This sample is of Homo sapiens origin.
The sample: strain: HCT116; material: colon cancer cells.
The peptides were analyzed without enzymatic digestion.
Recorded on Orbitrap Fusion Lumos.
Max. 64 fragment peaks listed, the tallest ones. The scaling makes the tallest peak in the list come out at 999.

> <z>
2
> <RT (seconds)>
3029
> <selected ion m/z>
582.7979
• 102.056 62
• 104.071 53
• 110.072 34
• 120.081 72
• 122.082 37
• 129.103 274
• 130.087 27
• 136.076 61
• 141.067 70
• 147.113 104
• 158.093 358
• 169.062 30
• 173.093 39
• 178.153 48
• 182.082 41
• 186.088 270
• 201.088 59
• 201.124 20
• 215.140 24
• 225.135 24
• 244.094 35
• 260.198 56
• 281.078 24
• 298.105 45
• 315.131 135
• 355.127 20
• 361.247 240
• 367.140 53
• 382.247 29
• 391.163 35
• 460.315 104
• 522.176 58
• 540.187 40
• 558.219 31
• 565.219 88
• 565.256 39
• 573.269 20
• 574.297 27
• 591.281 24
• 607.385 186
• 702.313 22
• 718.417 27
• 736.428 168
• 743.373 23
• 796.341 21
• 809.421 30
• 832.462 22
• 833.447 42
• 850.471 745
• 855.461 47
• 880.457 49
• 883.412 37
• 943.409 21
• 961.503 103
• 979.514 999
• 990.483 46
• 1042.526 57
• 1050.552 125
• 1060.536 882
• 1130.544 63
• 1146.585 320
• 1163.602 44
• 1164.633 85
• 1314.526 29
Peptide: NAENEFVTIK
Match probability: 99%
Modified residues: none
Elemental formula: C51H81N13O18
Theoretical neutral mass: 1163.5823 Da
Intensity explained: 63%
Backbone bonds with an ion: 9 of 9
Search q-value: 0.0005
Protein match: Keratin, type II cytoskeletal 1 (KRT1, P04264)
Location: 279-288
Annotation: imm E = 102.056, imm F = 120.081, y1-H2O = 129.103, y1-NH3 = 130.087, y1 = 147.113, a2 = 158.093, b2-NH3 = 169.062, int. AE-CO = 173.093, b2 = 186.088, int. AE = 201.088, int. VT = 201.124, int. TI = 215.140, int. EN = 244.094, y2 = 260.198, b3-NH3 = 298.105, b3 = 315.131, y3 = 361.247, int. NEF = 391.163, y4 = 460.315, b5 = 558.219, y5 = 607.385, y6-H2O = 718.417, y6 = 736.428, y7-H2O = 832.462, y7-NH3 = 833.447, y7 = 850.471, y8-H2O = 961.503, y8 = 979.514, y9 = 1050.552